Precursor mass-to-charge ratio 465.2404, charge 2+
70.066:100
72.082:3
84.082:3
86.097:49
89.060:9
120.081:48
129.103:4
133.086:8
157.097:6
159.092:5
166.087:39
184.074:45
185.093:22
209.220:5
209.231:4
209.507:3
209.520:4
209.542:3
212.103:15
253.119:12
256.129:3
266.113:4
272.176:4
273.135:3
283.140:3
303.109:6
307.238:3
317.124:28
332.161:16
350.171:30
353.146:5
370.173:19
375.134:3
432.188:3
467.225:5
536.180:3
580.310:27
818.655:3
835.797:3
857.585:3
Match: NPASPLPSF
Estimated confidence: 99%
Lower-ranked matches: none found
Mods: none
Mass error: +0.9 ppm
Matched intensity: 72%
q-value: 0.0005
From protein: Nesprin-2 (SYNE2, Q8WXH0)
Residues: 6772-6780
Protein's organism: Homo sapiens
Order not fixed by the main ion series: N1-P2
Peak identities:
- y1, 166.087
- y2, 253.119
- y3, 350.171
- b2, 212.103
- b3, 283.140
- b4, 370.173
- b5, 467.225
- b6, 580.310
- y3-H2O, 332.161
- b3-NH3, 266.113
- b4-NH3, 353.146
- int SP-CO, 157.097
- int SP, 185.093
- int PAS, 256.129
- immonium P, 70.066
- immonium L/I, 86.097
- immonium F, 120.081

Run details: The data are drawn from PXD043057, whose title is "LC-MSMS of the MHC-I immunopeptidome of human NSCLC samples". Sample source (organism): Homo sapiens. Recorded for this sample: material: lung tumor tissue; clinical group: non-small cell lung carcinoma; extract: MHC class I immunoprecipitation (W6/32), eluted peptides. No enzymatic digestion preceded the measurement of these peptides. Acquisition was done on orbitrap.